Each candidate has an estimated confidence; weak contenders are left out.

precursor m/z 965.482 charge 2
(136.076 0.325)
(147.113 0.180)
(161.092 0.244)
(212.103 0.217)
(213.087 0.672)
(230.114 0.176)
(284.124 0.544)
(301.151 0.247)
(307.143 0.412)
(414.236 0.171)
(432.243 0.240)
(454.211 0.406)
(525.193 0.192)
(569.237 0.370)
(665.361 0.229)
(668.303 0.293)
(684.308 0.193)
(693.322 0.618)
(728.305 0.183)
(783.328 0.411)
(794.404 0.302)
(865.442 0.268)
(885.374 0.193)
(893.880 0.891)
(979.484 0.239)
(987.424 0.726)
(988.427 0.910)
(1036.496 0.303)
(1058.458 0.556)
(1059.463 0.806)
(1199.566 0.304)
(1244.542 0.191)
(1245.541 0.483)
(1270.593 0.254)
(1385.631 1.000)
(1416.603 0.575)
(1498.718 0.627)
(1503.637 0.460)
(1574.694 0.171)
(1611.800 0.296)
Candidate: TLAHELEANGYADIIGTAA (99%)
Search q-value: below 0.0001
Measured neutral mass: 1928.949 Da
Residues whose order the peaks leave open: T1-L6, G16-T17
Peaks accounted for: imm. Y at 136.076 | y2+ at 161.092 | internal GTA-H2O at 212.103 | internal GTA at 230.114 | y4-H2O+ at 301.151 | y5-H2O+ at 414.236 | y5+ at 432.243 | b6+ at 665.361 | b13-H2O++ at 684.308 | b13++ at 693.322 | b7+ at 794.404 | b8+ at 865.442 | b9+ at 979.484 | b10+ at 1036.496 | b11+ at 1199.566 | b12+ at 1270.593 | b13+ at 1385.631 | b14+ at 1498.718 | b15+ at 1611.800

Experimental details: Digestion was done with trypsin. Note that the data were acquired on Orbitrap Exploris 480 with HCD fragmentation.